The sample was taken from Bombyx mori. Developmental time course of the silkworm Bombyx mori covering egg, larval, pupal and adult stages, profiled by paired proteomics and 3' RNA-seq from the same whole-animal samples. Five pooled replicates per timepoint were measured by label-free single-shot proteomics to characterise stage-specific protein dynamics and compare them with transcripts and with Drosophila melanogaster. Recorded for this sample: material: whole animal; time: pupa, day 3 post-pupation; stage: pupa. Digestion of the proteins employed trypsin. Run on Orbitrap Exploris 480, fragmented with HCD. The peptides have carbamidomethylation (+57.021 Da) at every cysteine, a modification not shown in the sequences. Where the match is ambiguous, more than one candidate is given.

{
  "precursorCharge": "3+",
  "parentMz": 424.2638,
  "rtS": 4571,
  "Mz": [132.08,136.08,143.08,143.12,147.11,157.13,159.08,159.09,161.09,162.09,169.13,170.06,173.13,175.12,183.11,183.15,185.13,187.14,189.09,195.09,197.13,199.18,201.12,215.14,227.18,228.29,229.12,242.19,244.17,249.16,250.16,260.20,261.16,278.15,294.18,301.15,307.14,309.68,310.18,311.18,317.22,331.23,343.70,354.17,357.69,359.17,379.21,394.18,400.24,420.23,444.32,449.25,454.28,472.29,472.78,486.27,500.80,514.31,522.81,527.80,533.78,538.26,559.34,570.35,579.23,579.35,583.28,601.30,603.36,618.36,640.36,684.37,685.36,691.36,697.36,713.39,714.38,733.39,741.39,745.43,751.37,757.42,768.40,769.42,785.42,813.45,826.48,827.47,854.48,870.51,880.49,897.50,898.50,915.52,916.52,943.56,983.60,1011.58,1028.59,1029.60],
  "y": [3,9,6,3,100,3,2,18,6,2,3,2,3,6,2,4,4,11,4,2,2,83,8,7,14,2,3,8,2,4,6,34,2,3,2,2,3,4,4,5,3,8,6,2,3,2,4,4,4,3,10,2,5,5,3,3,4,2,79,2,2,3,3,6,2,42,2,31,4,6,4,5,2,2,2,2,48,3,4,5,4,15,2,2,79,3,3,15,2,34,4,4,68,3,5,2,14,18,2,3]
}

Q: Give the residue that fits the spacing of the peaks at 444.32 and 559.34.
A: The distance between the peaks is 115.02, which fits the residue mass of aspartate (D), 115.03.

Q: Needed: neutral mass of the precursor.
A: Multiplying (m/z − 1.00728) by 3 gives a neutral mass of 1269.770 Da.

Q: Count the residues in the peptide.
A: A total of 11 residues.

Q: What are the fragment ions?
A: 147.11 [y1], 260.20 [y2], 331.23 [y3], 444.32 [y4], 559.34 [y5], 943.56 [y8], 472.29 [y8++], 522.81 [y9++], 579.35 [y10++], 227.18 [b2], 827.47 [b7], 1011.58 [b9], 242.19 [y2-H2O], 813.45 [y7-NH3], 570.35 [y10-H2O++], 199.18 [a2], 983.60 [a9], 157.13 [internal-LA-CO], 185.13 [internal-LA], 187.14 [internal-IT-CO], 197.13 [internal-IT-H2O], 201.12 [internal-DL-CO], 215.14 [internal-IT], 229.12 [internal-DL]

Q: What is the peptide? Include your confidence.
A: IITIRDDLALK
Reliability: almost certain
Competing matches: none found